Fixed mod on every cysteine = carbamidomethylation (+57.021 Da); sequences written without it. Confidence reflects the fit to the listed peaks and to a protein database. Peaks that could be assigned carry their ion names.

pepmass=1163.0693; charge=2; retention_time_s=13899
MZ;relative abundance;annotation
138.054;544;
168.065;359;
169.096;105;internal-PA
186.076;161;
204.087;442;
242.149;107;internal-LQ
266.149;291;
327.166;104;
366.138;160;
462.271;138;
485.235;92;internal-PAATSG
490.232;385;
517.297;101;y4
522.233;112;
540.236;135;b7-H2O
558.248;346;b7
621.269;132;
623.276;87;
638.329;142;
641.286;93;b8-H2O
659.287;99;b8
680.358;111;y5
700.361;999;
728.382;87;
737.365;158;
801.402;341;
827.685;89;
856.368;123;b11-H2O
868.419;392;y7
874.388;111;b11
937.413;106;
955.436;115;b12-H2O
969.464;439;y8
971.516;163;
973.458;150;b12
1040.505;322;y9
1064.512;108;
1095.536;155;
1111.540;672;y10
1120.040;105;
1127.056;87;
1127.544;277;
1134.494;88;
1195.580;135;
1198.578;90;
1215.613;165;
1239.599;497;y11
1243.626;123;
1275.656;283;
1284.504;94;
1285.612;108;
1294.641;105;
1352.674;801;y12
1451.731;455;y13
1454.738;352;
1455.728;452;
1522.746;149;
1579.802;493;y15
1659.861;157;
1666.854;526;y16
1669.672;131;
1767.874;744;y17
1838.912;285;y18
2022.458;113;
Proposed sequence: SSSGPAATSGAVLQAATGMYEQLK (high, 99%)
Calculated mass: 2324.1318 Da; Mass error: -3.3 ppm; Backbone bonds with an ion: 13 of 23; Observed mass: 2324.124 Da; Stretches of unproven order: S1-A6, G10-A11, G18-M19, E21-K24

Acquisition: The biological material was derived from Homo sapiens. Peptide fragmentation: HCD.